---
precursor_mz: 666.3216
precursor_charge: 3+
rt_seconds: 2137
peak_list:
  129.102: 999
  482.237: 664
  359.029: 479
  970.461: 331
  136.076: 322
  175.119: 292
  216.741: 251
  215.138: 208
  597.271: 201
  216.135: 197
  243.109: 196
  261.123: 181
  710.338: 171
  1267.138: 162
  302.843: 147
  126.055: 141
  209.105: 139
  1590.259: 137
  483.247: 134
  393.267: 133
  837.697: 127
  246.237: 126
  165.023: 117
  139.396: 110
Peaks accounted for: immonium Y 136.076; y1 175.119; b3 243.109; y4 482.237; y6 710.338; y8 970.461
Best match: GGQTSQRPSQPYIDYGSR
P(correct): 90%
Alternative assignments: -
Molecular formula: C84H129N27O30; Theoretical neutral mass: 1995.9399 Da; Precursor error: +1.6 ppm; Bond coverage: 5 of 17; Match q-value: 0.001; Measured neutral mass: 1995.943 Da; Peptide ends: one end was not made by the enzyme; Order not fixed by the main ion series: G1-Q3, T4-Q10, P11-Y12, I13-D14, Y15-S17

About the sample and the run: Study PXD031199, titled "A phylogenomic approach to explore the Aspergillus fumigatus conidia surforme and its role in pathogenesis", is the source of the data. The sample: material: conidial surface peptides (trypsin shaving); medium: potato dextrose agar. The digestion used trypsin. MS used: Q Exactive HF.